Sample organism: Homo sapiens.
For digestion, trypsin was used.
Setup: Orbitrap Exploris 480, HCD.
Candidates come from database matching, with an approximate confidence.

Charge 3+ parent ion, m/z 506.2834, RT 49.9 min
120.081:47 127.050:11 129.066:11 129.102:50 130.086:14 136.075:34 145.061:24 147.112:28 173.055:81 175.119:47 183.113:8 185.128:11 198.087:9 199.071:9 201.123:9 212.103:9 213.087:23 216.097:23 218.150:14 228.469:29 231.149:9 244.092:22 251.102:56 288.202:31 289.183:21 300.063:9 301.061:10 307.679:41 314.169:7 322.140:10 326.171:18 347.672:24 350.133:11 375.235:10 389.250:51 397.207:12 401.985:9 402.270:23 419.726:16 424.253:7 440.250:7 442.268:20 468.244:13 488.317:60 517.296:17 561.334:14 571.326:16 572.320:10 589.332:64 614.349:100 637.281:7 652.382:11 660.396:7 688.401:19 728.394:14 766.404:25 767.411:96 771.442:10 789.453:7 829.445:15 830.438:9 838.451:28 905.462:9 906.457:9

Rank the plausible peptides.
{"KALEFVTNPDIAAK": 0.99}

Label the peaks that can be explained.
120.08 -> Imm-F; 129.10 -> y1-H2O; 130.09 -> y1-NH3; 147.11 -> y1; 183.11 -> b2-NH3; 201.12 -> y2-NH3; 218.15 -> y2; 289.18 -> y3; 307.68 -> y6^2+; 314.17 -> internal ALE; 326.17 -> internal PDI; 397.21 -> internal PDIA; 402.27 -> y4; 424.25 -> b4-H2O; 442.27 -> b4; 468.24 -> internal PDIAA; 517.30 -> y5; 561.33 -> a5; 571.33 -> b5-H2O; 589.33 -> b5; 614.35 -> y6; 688.40 -> b6; 728.39 -> y7; 771.44 -> b7-H2O; 789.45 -> b7; 829.45 -> y8